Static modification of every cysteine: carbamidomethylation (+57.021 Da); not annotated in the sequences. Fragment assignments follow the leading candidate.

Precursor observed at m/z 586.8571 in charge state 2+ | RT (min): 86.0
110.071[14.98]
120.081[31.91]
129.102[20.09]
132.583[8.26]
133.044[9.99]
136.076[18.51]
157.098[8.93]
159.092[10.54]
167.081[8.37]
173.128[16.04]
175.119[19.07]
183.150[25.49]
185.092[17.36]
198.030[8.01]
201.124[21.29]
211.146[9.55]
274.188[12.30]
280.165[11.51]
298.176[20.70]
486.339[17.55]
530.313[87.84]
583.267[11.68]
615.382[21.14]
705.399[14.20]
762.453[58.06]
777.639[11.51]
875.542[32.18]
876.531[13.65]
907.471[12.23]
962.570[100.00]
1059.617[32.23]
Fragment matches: {"y1 +R": 175.119, "y2 +V": 274.188, "y4 +IV": 486.339, "y5 +E": 615.382, "y6 +F": 762.453, "y7 +L": 875.542, "y8 +S": 962.570, "y9 +P": 1059.617, "y9^2": 530.313, "b2 +IP": 211.146, "b3 +S": 298.176, "b3-H2O": 280.165, "a2": 183.150, "int PS-CO": 157.098, "int PS-H2O": 167.081, "int SL-CO": 173.128, "int PS": 185.092, "int SL": 201.124, "imm(F)": 120.081}
Peptide candidates: {"IPSLFEIVVR": "firm, 99%"}
Share of listed intensity explained: 78%
Bond coverage: 8 of 9
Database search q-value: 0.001
From protein: Zinc finger CCCH domain-containing protein 4 (Zc3h4, Q6ZPZ3)

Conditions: The biological material was derived from Mus musculus. Experimental condition: material: primary myoblasts; genotype: floxed control (Tnf flox); time: 2 days differentiation; extract: nuclear protein fraction. The proteins were cleaved with trypsin. Instrument: Orbitrap Exploris 480 (fragmentation by HCD).